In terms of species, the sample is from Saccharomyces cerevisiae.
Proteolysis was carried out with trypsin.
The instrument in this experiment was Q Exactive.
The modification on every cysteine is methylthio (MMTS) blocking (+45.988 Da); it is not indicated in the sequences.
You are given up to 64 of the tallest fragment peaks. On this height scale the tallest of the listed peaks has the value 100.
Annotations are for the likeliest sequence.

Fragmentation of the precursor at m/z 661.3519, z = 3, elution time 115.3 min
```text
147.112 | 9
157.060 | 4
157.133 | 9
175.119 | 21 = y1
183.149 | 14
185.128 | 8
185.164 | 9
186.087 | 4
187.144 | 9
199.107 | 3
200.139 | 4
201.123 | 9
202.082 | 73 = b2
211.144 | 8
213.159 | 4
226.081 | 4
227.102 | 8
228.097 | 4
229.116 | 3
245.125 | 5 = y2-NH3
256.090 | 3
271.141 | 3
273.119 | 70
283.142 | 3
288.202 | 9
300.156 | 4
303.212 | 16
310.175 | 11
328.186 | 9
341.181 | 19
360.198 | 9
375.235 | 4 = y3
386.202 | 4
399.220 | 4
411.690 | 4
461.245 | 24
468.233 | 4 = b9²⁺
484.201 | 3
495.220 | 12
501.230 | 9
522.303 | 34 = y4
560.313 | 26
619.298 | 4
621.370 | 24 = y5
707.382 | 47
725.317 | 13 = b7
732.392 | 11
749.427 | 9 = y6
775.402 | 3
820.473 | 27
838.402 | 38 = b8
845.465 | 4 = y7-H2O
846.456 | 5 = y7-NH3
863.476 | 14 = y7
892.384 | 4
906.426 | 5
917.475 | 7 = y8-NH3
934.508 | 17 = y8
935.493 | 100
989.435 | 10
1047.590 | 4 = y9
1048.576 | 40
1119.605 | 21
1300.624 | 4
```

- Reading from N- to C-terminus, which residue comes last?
  R, arginine.

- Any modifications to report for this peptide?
  No modification to report.

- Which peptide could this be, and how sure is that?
  SNIGHTDIPIANQVFISR (prob. 0.99)

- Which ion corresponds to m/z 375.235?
  m/z 375.235, ion y3, the last 3 residues (ISR), charge 1+.

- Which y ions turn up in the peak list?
  y1, y3, y4, y5, y6, y7, y8 and y9.